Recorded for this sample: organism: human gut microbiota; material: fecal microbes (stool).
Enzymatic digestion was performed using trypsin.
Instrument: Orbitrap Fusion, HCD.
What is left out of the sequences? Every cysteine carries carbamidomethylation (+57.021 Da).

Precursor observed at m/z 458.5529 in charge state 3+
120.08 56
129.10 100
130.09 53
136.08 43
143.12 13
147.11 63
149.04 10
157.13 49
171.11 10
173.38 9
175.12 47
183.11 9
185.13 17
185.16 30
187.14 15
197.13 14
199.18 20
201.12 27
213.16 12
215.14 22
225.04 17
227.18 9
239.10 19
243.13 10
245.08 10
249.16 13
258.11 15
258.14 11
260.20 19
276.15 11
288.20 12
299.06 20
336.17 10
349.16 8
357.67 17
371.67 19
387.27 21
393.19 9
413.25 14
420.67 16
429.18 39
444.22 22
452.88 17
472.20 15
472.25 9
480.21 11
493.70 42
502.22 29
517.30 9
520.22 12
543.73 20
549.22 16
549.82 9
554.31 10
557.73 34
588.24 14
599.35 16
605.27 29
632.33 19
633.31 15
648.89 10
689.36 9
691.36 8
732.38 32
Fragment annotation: 147.11 y1+, 260.20 y2+, 517.30 y4+, 632.33 y5+, 605.27 b4+, 371.67 b5++, 429.18 b6++, 493.70 b7++, 557.73 b8++, 129.10 y1-H2O+, 130.09 y1-NH3+, 588.24 b4-NH3+, 420.67 b6-NH3++, 549.22 b8-NH3++, 452.88 precursor-NH3+++, 120.08 imm(F)
ID: (carb)-FREEHDEQIK (likely)
Neutral mass: 1372.637 Da